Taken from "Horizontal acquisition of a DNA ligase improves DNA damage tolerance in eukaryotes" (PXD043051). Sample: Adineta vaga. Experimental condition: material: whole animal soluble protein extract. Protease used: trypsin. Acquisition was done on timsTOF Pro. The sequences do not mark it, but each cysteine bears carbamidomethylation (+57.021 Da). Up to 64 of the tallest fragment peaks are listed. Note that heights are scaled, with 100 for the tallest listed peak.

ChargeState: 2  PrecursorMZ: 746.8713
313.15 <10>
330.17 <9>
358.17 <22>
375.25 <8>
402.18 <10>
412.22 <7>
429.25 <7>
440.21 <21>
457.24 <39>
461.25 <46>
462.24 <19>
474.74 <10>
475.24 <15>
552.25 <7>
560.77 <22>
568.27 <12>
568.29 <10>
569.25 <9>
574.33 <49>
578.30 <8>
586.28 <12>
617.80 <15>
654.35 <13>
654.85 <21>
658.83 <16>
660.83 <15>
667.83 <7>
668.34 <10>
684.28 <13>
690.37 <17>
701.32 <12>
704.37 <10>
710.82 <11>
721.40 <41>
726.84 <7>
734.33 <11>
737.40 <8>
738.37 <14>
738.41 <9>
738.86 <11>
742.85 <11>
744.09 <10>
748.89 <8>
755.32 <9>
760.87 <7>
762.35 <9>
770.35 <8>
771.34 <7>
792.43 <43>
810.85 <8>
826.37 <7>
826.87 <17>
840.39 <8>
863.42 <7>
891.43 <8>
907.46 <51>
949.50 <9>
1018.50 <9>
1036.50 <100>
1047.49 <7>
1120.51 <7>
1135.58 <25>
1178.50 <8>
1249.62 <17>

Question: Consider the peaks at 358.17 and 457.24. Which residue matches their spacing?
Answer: The peaks are 99.07 apart, matching valine (V) with residue mass 99.07.

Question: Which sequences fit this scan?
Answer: TAANVEDAFINTAR
How sure: 0.99

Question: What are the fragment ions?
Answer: 1036.50: y9 | 907.46: y8 | 574.33: y5 | 461.25: y4 | 792.43: y7 | 721.40: y6 | 457.24: b5 | 1135.58: y10 | 358.17: b4 | 440.21: b5-NH3 | 1249.62: y11 | 660.83: y12++ | 738.37: p-NH3++ | 684.28: b7-NH3 | 701.32: b7 | 586.28: b6 | 568.27: b6-H2O | 704.37: y6-NH3 | 568.29: y10++ | 1018.50: y9-H2O | 330.17: y3-NH3 | 569.25: b6-NH3 | 755.32: b8-NH3

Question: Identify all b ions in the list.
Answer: b4, b5, b6 and b7.

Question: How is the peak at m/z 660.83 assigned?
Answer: Ion: y12++. m/z: 660.83. Corresponds to the last 12 residues (ANVEDAFINTAR), charge 2+.

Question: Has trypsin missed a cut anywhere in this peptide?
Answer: Count: 0.